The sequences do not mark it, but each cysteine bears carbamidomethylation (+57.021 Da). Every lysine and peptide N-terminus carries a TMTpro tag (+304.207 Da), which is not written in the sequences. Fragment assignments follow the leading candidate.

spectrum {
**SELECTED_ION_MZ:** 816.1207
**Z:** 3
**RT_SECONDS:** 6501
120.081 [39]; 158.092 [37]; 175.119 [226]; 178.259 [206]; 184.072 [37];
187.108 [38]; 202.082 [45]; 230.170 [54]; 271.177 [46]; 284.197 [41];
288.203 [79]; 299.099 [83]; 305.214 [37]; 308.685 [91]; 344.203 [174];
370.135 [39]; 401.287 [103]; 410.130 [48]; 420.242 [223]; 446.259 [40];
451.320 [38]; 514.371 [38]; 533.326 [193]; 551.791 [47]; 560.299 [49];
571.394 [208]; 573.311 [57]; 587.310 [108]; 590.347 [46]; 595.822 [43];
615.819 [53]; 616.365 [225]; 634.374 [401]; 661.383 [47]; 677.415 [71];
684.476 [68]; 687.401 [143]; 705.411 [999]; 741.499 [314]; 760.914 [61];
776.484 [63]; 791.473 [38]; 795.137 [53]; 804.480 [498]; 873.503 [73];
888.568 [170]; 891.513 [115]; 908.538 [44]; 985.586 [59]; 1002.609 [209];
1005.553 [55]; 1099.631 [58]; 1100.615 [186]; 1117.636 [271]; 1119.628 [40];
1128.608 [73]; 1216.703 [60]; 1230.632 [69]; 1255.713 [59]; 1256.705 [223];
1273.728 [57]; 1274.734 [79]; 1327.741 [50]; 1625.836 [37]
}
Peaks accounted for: {"175.119": "y1", "288.203": "y2", "401.287": "y3", "514.371": "y4", "571.394": "y5", "684.476": "y6", "741.499": "y7", "888.568": "y8", "1002.609": "y9", "1117.636": "y10", "1216.703": "y11", "1273.728": "y12", "420.242": "b1", "533.326": "b2", "634.374": "b3", "705.411": "b4", "804.480": "b5", "891.513": "b6", "1005.553": "b7", "1230.632": "b10", "158.092": "y1-NH3", "271.177": "y2-NH3", "985.586": "y9-NH3", "1099.631": "y10-H2O", "1100.615": "y10-NH3", "1255.713": "y12-H2O", "1256.705": "y12-NH3", "1327.741": "y13-NH3", "1625.836": "y16-NH3", "616.365": "b3-H2O", "687.401": "b4-H2O", "873.503": "b6-H2O", "677.415": "a4", "776.484": "a5", "184.072": "internal SN-H2O", "187.108": "internal VS", "202.082": "internal SN", "284.197": "internal LGL", "299.099": "internal SNN(-nh3)", "370.135": "internal SNN(-nh3)A", "120.081": "immonium F", "305.214": "intact tag", "1274.734": "y12 iso1"}
Likeliest peptide: DLTAVSNN(-nh3)AGVDNFGLGLLLR
Probability: 35%
Could also be: none found
Measured neutral mass: 2445.340 Da

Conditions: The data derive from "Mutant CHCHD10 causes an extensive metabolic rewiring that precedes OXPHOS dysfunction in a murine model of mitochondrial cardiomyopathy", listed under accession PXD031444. The specimen is from Mus musculus. Protease for the digest: trypsin. The peptide ions were fragmented by HCD; the mass spectrometer was Orbitrap Fusion Lumos.